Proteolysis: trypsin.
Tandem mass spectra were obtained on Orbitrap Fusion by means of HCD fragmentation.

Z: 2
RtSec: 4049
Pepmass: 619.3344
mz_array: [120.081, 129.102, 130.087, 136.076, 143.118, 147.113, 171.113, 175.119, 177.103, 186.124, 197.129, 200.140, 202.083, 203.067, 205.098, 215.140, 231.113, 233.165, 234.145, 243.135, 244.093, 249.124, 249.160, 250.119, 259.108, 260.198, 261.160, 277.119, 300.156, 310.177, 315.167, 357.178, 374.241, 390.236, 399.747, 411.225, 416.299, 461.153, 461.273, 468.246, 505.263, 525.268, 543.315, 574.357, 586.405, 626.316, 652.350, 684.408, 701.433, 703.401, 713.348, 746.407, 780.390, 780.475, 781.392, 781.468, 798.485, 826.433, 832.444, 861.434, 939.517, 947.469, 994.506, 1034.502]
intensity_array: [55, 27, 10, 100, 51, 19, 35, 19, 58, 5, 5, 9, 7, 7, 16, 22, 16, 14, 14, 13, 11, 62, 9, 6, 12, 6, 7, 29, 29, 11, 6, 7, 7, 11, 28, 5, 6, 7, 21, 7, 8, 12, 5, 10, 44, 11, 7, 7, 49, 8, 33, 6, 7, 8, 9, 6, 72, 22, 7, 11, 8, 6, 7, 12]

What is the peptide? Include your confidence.
EFYPN(deam)GILKR - 99%

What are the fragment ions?
immonium F (120.081); immonium Y (136.076); internal GI-CO (143.118); internal GI (171.113); y1 (175.119); a2 (249.124); b2-H2O (259.108); b2 (277.119); y7^2 (399.747); y3 (416.299); y5 (586.405); y6-NH3 (684.408); y6 (701.433); y7 (798.485)